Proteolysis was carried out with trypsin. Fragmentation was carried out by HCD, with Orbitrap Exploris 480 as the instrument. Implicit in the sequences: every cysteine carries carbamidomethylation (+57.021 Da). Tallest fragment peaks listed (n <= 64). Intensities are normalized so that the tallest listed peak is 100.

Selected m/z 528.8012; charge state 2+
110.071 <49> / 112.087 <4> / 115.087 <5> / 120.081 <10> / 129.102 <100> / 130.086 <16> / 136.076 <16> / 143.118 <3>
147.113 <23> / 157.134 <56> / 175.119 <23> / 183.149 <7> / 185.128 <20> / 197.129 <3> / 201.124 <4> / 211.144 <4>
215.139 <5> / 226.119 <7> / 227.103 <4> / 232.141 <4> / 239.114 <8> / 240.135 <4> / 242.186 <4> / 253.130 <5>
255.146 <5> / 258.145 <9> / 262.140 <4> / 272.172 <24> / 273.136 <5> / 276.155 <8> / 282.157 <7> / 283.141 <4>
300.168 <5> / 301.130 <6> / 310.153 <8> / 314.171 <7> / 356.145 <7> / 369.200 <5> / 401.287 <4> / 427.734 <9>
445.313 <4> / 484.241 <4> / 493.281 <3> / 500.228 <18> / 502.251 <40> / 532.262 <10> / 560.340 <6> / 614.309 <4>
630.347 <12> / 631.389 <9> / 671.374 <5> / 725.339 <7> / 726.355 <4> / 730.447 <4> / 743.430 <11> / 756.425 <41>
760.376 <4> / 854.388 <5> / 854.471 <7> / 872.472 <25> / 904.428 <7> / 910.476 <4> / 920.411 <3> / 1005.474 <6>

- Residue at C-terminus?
  Lysine (K)

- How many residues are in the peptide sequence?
  The peptide has 9 residues.

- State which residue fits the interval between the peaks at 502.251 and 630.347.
  The residue matching the gap of 128.096 is lysine (K), residue mass 128.095.

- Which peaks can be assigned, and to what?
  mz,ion
129.102,y1-H2O
130.086,y1-NH3
147.113,y1
157.134,a2
185.128,b2
258.145,y2-H2O
276.155,y2
314.171,b3
356.145,PEE internal
427.734,y7-H2O++
484.241,y4-H2O
493.281,y8++
502.251,y4
630.347,y5
743.430,y6
872.472,y7

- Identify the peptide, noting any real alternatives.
  AIELKPEEK
Estimated probability: 0.99

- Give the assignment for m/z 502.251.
  Assignment for m/z 502.251: y4, i.e. the last 4 residues (PEEK), charge 1+.

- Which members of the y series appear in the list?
  y1, y2, y4, y5, y6, y7 and y8.